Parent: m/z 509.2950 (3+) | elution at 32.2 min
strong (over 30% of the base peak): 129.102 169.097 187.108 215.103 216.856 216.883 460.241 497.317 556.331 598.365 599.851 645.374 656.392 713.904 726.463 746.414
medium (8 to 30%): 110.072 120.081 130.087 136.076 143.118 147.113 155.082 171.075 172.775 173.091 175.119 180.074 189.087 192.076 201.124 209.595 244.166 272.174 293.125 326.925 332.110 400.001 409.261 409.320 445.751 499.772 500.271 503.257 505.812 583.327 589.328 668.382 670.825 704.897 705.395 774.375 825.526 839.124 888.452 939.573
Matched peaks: 155.082 internal TA-H2O; 171.075 internal ST-H2O; 173.091 internal TA; 175.119 y1; 187.108 a2; 189.087 internal ST; 201.124 internal LS; 215.103 b2; 272.174 y2; 497.317 y4; 505.812 y9^2; 556.331 y10^2; 598.365 y5; 599.851 y11^2; 656.392 y12^2; 704.897 y13-H2O^2; 705.395 y13-NH3^2; 713.904 y13^2; 726.463 y6; 825.526 y7; 939.573 y8
ID: VDLSTANVKTPKPR
Match probability: 99%
Could also be: none close
Modifications: none
Monoisotopic mass: 1524.8624 Da
Precursor mass error: +0.5 ppm
Intensity explained: 46%
Bond coverage: 12 of 13
Protein match: Small ribosomal subunit protein mS31 (Mrps31, Q61733)
Position in protein: 97-110
Protein's organism: Mus musculus
Precursor neutral mass: 1524.863 Da

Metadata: The sample under study is from Mus musculus. Sample conditions: strain: NRAS-mutated mouse melanoma cells; material: cultured melanoma cells; medium: HAM F-12 with 10% fetal bovine serum; extract: anti-ARAF immunoprecipitation, on-bead tryptic digest. The peptides result from digestion with trypsin. The instrument was Q Exactive HF-X, and the fragmentation method was HCD.